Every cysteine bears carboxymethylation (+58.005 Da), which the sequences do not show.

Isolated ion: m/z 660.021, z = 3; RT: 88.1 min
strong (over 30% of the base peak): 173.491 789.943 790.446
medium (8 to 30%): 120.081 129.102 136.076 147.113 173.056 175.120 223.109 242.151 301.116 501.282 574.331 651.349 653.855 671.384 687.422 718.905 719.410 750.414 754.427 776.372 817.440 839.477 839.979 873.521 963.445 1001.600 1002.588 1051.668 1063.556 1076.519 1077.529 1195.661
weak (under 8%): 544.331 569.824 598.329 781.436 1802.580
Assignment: GDQVAALQGHQSVIQALSR [99%]
Mods: none
Molecular formula: C83H140N28O28
Share of listed intensity explained: 47%
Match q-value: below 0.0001
Protein: Calmodulin-regulated spectrin-associated protein 1 (CAMSAP1, Q5T5Y3)
Precursor neutral mass: 1977.041 Da
Assigned peaks: 173.056 b2 | 175.120 y1 | 242.151 int VAA | 301.116 b3 | 569.824 y10^2 | 574.331 y5 | 598.329 y11^2 | 653.855 y12-17^2 | 687.422 y6 | 718.905 y13^2 | 719.410 y13^2 M+1 | 754.427 y14^2 | 781.436 y15-17^2 | 789.943 y15^2 | 790.446 y15^2 M+1 | 839.477 y16^2 | 839.979 y16^2 M+1 | 873.521 y8 | 1195.661 y11

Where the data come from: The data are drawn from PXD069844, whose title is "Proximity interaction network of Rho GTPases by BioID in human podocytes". Source organism: Homo sapiens. The sample: material: immortalized podocytes, streptavidin pulldown; treatment: BioID bait Cdc42; genotype: wild type. Enzymatic digestion was performed using trypsin. Instrument = Orbitrap Fusion.